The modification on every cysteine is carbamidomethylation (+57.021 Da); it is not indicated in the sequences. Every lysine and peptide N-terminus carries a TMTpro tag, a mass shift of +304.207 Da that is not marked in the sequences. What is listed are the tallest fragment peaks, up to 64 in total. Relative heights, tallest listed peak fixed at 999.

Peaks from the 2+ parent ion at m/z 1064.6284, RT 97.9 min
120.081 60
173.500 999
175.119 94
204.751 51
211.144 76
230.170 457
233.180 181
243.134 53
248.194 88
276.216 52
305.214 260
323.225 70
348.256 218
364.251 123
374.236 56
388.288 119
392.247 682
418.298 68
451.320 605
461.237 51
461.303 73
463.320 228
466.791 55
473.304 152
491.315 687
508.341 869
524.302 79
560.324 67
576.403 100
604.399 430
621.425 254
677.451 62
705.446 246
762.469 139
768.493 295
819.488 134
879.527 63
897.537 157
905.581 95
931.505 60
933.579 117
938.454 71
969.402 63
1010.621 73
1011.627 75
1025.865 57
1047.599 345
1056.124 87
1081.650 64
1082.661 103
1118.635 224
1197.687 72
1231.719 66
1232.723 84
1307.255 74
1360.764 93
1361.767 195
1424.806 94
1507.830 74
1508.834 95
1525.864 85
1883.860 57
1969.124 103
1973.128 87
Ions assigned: 451.320 [y1 +K] | 508.341 [y2 +G] | 621.425 [y3 +I] | 768.493 [y4 +F] | 897.537 [y5 +E] | 1010.621 [y6 +L] | 1081.650 [y7 +A] | 392.247 [b1 +S] | 491.315 [b2 +V] | 604.399 [b3 +L] | 705.446 [b4 +T] | 762.469 [b5 +G] | 819.488 [b6 +G] | 1047.599 [b8 +LD] | 1118.635 [b9 +A] | 1231.719 [b10 +L] | 1360.764 [b11 +E] | 1507.830 [b12 +F] | 879.527 [y5-H2O] | 473.304 [b2-H2O] | 364.251 [a1] | 463.320 [a2] | 576.403 [a3] | 677.451 [a4] | 1056.124 [prec-NH3++] | 243.134 [int(LE)] | 461.237 [int(ALEF)] | 120.081 [immonium F] | 305.214 [tag ion] | 1011.627 [y6 iso1] | 1232.723 [b10 iso1] | 1508.834 [b12 iso1]
First choice: SVLTGGLDALEFIGK - 0.99
Modifications: only the fixed ones | Mass error: -0.7 ppm | Bond coverage: 13 of 14 | Neutral mass: 2127.242 Da

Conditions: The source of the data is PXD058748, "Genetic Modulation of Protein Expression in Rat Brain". Sample species: Rattus norvegicus. Conditions of this sample: material: whole brain. Protease used: trypsin. How were the spectra acquired? On Orbitrap Fusion, using HCD.